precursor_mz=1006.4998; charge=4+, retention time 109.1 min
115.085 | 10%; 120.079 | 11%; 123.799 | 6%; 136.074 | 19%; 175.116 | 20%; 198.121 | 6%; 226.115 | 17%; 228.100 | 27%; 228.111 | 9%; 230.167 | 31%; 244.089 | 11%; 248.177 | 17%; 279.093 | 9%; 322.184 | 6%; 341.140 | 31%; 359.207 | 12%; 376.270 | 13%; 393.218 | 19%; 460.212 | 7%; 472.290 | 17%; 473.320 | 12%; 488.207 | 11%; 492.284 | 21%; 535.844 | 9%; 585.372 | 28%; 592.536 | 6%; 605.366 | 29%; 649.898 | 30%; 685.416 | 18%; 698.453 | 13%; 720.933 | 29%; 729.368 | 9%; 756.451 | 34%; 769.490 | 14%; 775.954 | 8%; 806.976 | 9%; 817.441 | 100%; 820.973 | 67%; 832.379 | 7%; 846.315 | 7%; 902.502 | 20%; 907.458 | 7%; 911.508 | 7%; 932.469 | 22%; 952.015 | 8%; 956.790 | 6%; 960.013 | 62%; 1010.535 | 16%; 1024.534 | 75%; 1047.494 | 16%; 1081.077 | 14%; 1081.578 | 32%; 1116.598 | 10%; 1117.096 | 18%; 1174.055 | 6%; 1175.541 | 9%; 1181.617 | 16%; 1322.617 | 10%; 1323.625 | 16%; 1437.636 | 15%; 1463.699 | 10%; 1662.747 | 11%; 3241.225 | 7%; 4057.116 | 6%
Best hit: [+229.1629]-ELILAGK[+229.1629]DAAAEYDELAEPQDFQDDPDIVAFR
ID confidence: 99%
Not ruled out: none close
Mods: a TMT 6/10/11-plex tag on the N-terminus and a TMT 6/10/11-plex tag on K7
Elemental formula: C174[13C]8H278N40[15N]2O60
Monoisotopic mass: 4022.0203 Da
Error: -12.5 ppm
Bonds covered: 27 of 31
Source protein: Dynactin subunit 4 (Dctn4, Q8CBY8)
Organism: Mus musculus
Neutral mass: 4021.970 Da
Ions assigned: 175.12: y1 | 322.18: y2 | 393.22: y3 | 492.28: y4 | 605.37: y5 | 817.44: y7 | 932.47: y8 | 1047.49: y9 | 1175.54: y10 | 1322.62: y11 | 1437.64: y12 | 1662.75: y14 | 359.21: b1 | 472.29: b2 | 585.37: b3 | 698.45: b4 | 769.49: b5 | 649.90: b8^2 | 685.42: b9^2 | 720.93: b10^2 | 756.45: b11^2 | 820.97: b12^2 | 902.50: b13^2 | 960.01: b14^2 | 1024.53: b15^2 | 1081.08: b16^2 | 1116.60: b17^2 | 198.12: internal-PQ-CO | 226.12: internal-PQ | 244.09: internal-QD | 279.09: internal-YD | 341.14: internal-PQD | 488.21: internal-PQDF | 120.08: F immonium | 136.07: Y immonium | 230.17: tag ion | 1081.58: b16^2+i | 1117.10: b17^2+i | 1323.63: y11+i

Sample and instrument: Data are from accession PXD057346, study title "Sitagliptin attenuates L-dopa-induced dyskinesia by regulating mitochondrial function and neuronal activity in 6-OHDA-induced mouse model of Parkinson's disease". Species: Mus musculus. The study tests whether sitagliptin, an antidiabetic drug, reduces L-dopa-induced dyskinesia in a mouse model of Parkinson's disease made by unilateral 6-OHDA lesion. Lesioned mice received L-dopa with vehicle or with sitagliptin for 11 days, and striatal proteomes were compared by TMT 11-plex labelling with high-pH fractionation. Protease: trypsin. Instrument used: Orbitrap Exploris 240. Fragmentation used: HCD.